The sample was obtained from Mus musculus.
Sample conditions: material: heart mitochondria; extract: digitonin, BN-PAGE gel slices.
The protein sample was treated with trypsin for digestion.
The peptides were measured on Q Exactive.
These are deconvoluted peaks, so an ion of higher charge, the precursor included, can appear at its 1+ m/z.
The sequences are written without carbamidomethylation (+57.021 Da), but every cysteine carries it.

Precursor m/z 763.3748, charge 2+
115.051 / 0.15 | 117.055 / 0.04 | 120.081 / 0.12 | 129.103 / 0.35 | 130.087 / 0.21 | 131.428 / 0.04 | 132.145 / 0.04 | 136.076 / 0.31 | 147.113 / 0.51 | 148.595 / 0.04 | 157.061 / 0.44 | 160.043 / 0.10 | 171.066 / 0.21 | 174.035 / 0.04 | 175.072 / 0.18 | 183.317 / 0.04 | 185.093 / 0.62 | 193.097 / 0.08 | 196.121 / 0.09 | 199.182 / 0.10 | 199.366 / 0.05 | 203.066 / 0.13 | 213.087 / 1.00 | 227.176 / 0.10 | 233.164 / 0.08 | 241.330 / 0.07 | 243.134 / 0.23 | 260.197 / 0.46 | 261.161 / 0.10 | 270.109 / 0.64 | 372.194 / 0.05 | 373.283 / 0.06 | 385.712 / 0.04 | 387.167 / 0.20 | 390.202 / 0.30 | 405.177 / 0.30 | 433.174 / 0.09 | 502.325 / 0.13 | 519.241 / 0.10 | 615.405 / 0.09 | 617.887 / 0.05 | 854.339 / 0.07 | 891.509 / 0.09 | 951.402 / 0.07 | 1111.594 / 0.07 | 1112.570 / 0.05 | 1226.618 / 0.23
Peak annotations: y1 +K 147.11, y2 +L 260.20, y3 +I 373.28, y4 +E 502.33, y5 +L 615.41, y7 +EF 891.51, y9 +GY 1111.59, y10 +D 1226.62, b2 +SD 203.07, y1-H2O 129.10, y1-NH3 130.09, a2 175.07, int PDG 270.11, int EFL-H2O 372.19, int EFL 390.20, int PDGY 433.17, int EFLE 519.24, imm(F) 120.08, imm(Y) 136.08
Best candidate: SDPDGYEFLEILK (99%)
Modified residues: none; Formula: C70H104N14O24; Error: +0.2 ppm; Matched intensity: 48%; Cleavages seen: 9 of 12; Species: Mus musculus; Residues whose order the peaks leave open: S1-D2, G5-Y6, E7-F8